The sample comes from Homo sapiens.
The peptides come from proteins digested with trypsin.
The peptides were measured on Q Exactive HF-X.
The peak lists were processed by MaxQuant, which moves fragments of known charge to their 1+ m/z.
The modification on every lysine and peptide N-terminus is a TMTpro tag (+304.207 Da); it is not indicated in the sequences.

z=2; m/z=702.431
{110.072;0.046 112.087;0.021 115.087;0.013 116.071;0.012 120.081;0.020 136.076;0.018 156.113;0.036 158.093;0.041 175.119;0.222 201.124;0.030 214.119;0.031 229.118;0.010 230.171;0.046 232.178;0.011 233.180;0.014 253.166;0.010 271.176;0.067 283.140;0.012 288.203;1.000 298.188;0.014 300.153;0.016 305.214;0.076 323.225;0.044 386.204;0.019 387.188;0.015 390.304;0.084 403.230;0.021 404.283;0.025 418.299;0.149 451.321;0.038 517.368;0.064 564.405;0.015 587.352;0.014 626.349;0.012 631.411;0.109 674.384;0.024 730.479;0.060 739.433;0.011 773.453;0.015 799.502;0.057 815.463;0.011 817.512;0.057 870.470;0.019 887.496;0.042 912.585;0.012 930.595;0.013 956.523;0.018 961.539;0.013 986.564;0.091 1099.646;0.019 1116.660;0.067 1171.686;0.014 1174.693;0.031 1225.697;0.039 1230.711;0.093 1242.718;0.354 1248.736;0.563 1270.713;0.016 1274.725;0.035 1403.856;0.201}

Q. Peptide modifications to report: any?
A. No, none.

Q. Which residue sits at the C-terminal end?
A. Arginine, R.

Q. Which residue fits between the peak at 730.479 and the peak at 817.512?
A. Spacing 87.033 -> serine (S), residue mass 87.032.

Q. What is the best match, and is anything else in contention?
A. IVNVSLADLR (confident)

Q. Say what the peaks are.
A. y2 = 288.203, y1 = 175.119, precursor = 1403.856, b1 = 418.299, b3 = 631.411, y9 = 986.564, a1 = 390.304, whole tag = 305.214, y2-NH3 = 271.176, b8 = 1116.660, b2 = 517.368, b4 = 730.479, b5 = 817.512, b5-H2O = 799.502, y8 = 887.496, y1-NH3 = 158.093, internal VN = 214.119, internal SL = 201.124, y6 = 674.384, Imm-R-NH3 = 112.087, y3 = 403.230, y8-NH3 = 870.470, y3-NH3 = 386.204, internal LAD = 300.153, y7 = 773.453, internal SLAD = 387.188, y5 = 587.352, b6 = 930.595, b6-H2O = 912.585, internal DL = 229.118

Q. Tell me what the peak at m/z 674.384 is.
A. That's y6 at m/z 674.384, in other words the last 6 residues (SLADLR), charge 1+.

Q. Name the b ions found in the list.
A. b1, b2, b3, b4, b5, b6 and b8.

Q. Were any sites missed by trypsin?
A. No.

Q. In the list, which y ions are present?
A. y1, y2, y3, y5, y6, y7, y8 and y9.